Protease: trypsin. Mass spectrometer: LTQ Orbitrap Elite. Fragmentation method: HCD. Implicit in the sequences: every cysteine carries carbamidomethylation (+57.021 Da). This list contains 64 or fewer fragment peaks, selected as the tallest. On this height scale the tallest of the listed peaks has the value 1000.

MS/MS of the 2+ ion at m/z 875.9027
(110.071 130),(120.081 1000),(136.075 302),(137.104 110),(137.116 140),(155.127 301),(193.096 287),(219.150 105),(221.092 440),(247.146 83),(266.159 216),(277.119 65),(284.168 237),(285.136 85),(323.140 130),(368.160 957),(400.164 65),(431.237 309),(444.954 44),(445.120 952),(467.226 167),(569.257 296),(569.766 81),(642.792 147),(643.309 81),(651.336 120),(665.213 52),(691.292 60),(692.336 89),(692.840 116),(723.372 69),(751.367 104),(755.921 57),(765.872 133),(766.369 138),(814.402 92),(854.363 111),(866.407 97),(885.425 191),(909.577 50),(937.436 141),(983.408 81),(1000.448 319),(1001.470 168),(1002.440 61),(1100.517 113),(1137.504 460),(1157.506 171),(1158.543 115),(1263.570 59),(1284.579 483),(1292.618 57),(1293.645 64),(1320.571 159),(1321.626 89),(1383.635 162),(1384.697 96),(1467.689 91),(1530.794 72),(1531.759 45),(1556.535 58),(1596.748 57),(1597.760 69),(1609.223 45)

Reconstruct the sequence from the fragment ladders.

Since the precursor at m/z 875.9027 has charge 2+, its neutral mass is 1749.791 Da.

From a start of water plus a proton (19.018), the y ions read from the C-terminal end:
y1 155.127: +136.109 = K(+8.01)
y2 284.168: +129.041 = E
y3 431.237: +147.069 = F
y ion 885.425: +454.188 = unidentified residues
y ion 1000.448: +115.023 = D
y ion 1137.504: +137.056 = H
y ion 1284.579: +147.075 = F
y ion 1383.635: +99.056 = V
MH+ exceeds the last y ion by 367.16, corresponding to unidentified residues

b series, N-terminal end first, starting from the mass of a proton (1.007):
b2 221.092: +220.085 = a gap (could be G + Y, in either order)
b3 368.160: +147.068 = F
b4 467.226: +99.066 = V
b ion 1157.506: +690.280 = unidentified residues
b ion 1320.571: +163.065 = Y
From the final b ion to the whole peptide (MH+ minus water): 412.22 = unidentified residues

Across the two ladders, b 1157.506 to the complement of y 885.425: 291.13 = a gap (could be Q + Y, in either order)

Reading, N- to C-terminus: {220.085}FVFHD{291.13}YFEK(+8.01) (unresolved stretches are given as masses).

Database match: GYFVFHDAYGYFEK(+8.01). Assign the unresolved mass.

220.085: GY, 220.085 by calculation
291.13: AYG, 291.122 by calculation
The whole peptide comes to 1749.792 Da, against 1749.791 measured.

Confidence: almost certain
Ions assigned: 110.07 imm(H); 120.08 imm(F); 136.08 imm(Y); 137.12 y1-H2O; 155.13 y1; 193.10 a2; 219.15 int FV-CO; 221.09 b2; 247.15 int FV; 266.16 y2-H2O; 277.12 int FE; 284.17 y2; 285.14 int FH; 368.16 b3; 400.16 int FHD; 431.24 y3; 467.23 b4; 569.26 y9^2+; 642.79 y10^2+; 692.34 y11^2+; 692.84 y11^2+ iso1; 885.43 y7; 1000.45 y8; 1137.50 y9; 1157.51 b10; 1284.58 y10; 1320.57 b11; 1383.64 y11